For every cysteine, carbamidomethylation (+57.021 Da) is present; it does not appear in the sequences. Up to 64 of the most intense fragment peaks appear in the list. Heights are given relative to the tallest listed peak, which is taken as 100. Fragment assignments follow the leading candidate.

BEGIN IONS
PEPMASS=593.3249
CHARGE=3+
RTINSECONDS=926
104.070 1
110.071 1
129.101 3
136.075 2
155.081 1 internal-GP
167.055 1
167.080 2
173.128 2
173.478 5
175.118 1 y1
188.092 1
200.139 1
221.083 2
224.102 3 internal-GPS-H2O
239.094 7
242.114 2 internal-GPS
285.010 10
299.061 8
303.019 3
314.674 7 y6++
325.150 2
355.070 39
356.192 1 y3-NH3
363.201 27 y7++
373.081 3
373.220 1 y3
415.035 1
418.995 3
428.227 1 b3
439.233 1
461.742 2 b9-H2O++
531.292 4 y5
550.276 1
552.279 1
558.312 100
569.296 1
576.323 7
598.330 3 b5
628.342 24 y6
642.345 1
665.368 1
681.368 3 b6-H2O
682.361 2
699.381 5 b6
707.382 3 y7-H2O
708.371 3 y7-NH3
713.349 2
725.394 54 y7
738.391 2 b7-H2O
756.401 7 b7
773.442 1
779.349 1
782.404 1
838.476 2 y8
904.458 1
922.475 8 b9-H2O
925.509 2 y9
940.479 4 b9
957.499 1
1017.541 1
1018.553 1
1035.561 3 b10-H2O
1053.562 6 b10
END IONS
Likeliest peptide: K[+114.0429]GQGLTGPSLPPGTPTR
How sure: almost certain
Formula: C76H128N24O25
Theoretical neutral mass: 1776.9482 Da
Precursor mass error: +2.6 ppm
Backbone bonds with an ion: 11 of 16
Precursor neutral mass: 1776.953 Da
Residues the ladder does not order: K1-Q3, G4-L5, G13-T14, P15-T16

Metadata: Organism of origin: Mus musculus. The study asks how FBXL6 overexpression in hepatocytes drives hepatocellular carcinoma by profiling ubiquitinated proteins. Liver tissues were compared: normal liver, tumour-adjacent tissue and HCC tumours from Fbxl6 LSL;Alb-Cre and Alb-Cre mice, with two replicates per tissue group. Experimental condition: material: liver tissue; health: hepatocellular carcinoma. Protease for the digest: trypsin. The instrument in this experiment was Orbitrap Fusion; ions were fragmented by HCD.